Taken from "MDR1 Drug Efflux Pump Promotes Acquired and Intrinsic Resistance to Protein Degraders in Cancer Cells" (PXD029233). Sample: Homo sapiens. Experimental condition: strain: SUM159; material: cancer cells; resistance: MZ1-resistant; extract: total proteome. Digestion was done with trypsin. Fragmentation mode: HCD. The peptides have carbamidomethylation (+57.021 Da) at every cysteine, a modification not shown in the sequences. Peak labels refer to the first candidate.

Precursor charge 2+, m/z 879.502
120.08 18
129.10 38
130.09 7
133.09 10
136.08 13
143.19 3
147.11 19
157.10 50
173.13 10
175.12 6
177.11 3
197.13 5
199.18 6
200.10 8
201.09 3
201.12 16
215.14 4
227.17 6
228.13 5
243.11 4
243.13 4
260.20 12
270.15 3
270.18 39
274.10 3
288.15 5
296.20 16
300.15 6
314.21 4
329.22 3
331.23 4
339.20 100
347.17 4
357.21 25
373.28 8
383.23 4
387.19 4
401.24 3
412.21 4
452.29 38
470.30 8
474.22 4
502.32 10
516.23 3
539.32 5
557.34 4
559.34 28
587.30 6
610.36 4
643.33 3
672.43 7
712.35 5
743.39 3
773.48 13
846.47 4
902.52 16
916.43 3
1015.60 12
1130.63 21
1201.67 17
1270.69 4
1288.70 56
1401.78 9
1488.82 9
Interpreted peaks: 147.11 = y1 +K, 260.20 = y2 +L, 373.28 = y3 +I, 502.32 = y4 +E, 559.34 = y5 +G, 672.43 = y6 +I, 773.48 = y7 +T, 902.52 = y8 +E, 1015.60 = y9 +I, 1130.63 = y10 +D, 1201.67 = y11 +A, 1288.70 = y12 +S, 1401.78 = y13 +I, 1488.82 = y14 +S, 157.10 = b1 +(carb)-I, 270.18 = b2 +L, 357.21 = b3 +S, 470.30 = b4 +I, 743.39 = b7 +SAD, 130.09 = y1-NH3, 1270.69 = y12-H2O, 339.20 = b3-H2O, 452.29 = b4-H2O, 539.32 = b5-H2O, 610.36 = b6-H2O, 129.10 = a1, 329.22 = a3, 173.13 = int(LS-CO), 197.13 = int(TI-H2O), 199.18 = int(IL-CO), 201.12 = int(LS), 215.14 = int(TI), 227.17 = int(IL), 243.13 = int(IE), 270.15 = int(SIS-H2O), 274.10 = int(SAD), 288.15 = int(SIS), 296.20 = int(LSI-H2O), 300.15 = int(ADI), 314.21 = int(LSI), 387.19 = int(ISAD), 401.24 = int(LSIS)
Suggested sequence: (carb)-ILSISADIETIGEILK (prob. 0.90)
Molecular formula: C78H136N18O27 | Calculated mass: 1756.9822 Da | Share of listed intensity explained: 84% | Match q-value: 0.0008 | Protein: Heterogeneous nuclear ribonucleoprotein K (HNRNPK, P61978) | Organism: Homo sapiens | Observed mass: 1756.989 Da | Residues whose order the peaks leave open: none